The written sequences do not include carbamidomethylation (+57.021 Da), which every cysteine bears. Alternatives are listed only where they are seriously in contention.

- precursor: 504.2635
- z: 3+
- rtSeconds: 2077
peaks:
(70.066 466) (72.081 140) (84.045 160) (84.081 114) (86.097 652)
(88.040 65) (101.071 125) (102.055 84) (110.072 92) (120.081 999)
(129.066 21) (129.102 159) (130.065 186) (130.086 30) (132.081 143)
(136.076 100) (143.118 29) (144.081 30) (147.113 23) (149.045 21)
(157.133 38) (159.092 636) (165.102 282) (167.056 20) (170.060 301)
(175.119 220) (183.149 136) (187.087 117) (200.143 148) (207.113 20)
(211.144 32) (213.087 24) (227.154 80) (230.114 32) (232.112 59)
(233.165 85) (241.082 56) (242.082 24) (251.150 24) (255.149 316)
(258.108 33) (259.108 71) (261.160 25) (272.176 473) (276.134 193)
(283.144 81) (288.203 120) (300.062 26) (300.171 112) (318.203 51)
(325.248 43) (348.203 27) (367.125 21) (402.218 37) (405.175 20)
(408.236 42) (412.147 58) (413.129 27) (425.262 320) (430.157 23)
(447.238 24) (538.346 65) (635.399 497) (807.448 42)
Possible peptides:
1. WLFQEGDPIHLR - near certain, 99%
Calculated monoisotopic mass: 1509.7728 Da
Bond coverage: 8 of 11
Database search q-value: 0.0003
Species: Mus musculus
Neutral mass: 1509.769 Da
Residues whose order the peaks leave open: W1-L2, Q4-E5, G6-D7
Fragment ions:
70.066,Imm-P
84.045,Imm-E-18
86.097,Imm-L/I
88.040,Imm-D
101.071,Imm-Q
102.055,Imm-E
110.072,Imm-H
120.081,Imm-F
159.092,Imm-W
175.119,y1
183.149,PI-28 internal
211.144,PI internal
213.087,DP internal
230.114,QE-28 internal
233.165,LF-28 internal
251.150,IH internal
258.108,QE internal
261.160,LF internal
272.176,a2
276.134,FQ internal
288.203,y2
300.171,b2
318.203,y5(2+)
348.203,PIH internal
405.175,FQE internal
408.236,y3-17
425.262,y3
430.157,QEGD internal
447.238,b3
538.346,y4
635.399,y5
807.448,y7

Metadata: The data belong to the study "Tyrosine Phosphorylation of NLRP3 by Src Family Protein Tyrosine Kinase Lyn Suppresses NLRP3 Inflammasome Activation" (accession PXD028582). Species sampled: Mus musculus. The proteins had been digested by trypsin. The spectra were recorded on Q Exactive HF.